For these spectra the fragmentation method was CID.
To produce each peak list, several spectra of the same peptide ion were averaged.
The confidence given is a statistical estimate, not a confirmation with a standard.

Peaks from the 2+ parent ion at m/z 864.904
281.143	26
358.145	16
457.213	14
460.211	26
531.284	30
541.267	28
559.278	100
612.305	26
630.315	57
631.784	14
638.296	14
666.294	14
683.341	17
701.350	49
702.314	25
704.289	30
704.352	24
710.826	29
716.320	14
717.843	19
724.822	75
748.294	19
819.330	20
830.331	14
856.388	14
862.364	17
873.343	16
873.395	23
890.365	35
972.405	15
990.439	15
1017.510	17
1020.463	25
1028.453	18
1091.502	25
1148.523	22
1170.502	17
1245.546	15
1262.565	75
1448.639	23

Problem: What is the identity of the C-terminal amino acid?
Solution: Tyrosine (Y)

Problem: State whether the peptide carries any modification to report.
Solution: No, none.

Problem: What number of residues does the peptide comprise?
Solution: 17 residues in total.

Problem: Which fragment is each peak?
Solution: 559.278 = b6, 1262.565 = b14, 630.315 = b7, 701.350 = b8, 531.284 = a6, 541.267 = b6-H2O, 460.211 = b5, 281.143 = y2, 612.305 = b7-H2O, 1091.502 = b12, 1020.463 = b11, 1448.639 = b15, 873.395 = b10, 1148.523 = b13, 683.341 = b8-H2O, 1170.502 = y11, 358.145 = internal-GNW, 1245.546 = b14-NH3, 457.213 = internal-GNWV, 856.388 = y7

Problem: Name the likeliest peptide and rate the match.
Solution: SFGPAVAAGDFAGNWVY [near certain, 99%]